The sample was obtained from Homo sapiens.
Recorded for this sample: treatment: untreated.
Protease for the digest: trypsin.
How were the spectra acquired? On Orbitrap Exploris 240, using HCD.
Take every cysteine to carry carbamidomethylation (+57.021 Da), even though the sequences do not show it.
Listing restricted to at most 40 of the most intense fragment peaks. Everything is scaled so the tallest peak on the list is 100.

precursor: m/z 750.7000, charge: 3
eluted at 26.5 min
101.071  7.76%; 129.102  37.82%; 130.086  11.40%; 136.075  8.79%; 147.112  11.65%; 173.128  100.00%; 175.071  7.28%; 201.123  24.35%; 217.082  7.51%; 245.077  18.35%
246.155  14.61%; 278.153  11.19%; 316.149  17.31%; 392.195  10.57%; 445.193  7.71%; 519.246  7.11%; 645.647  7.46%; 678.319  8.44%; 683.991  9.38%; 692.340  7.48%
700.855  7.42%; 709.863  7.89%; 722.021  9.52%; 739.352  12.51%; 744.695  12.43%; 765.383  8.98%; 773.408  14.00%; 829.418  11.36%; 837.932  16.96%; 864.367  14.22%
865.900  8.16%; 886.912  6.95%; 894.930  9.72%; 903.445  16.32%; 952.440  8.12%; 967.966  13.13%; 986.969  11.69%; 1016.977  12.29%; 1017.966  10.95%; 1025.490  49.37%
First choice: SLDEMEKQQREQVEKNMK
Assignment confidence: 0.99
Calculated mass: 2249.0780 Da
Matched intensity: 78%
Cleavages seen: 9 of 17
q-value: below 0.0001
From protein: Splicing factor, proline- and glutamine-rich (SFPQ, P23246)
Taxon: Homo sapiens
Precursor neutral mass: 2249.078 Da
Order not shown by the fragments: S1-L2, K7-E14
Identified fragments:
  101.071 imm Q
  129.102 y1-H2O
  130.086 y1-NH3
  147.112 y1
  173.128 a2
  201.123 b2
  217.082 int DE-CO
  245.077 int DE
  278.153 y2
  316.149 b3
  392.195 y3
  445.193 b4
  645.647 y15^3
  683.991 y16^3
  700.855 y11-NH3^2
  744.695 parent-H2O^3
  773.408 y12^2
  829.418 y13-NH3^2
  837.932 y13^2
  865.900 b14^2
  894.930 y14-NH3^2
  903.445 y14^2
  967.966 y15^2
  986.969 b16^2
  1016.977 y16-NH3^2
  1025.490 y16^2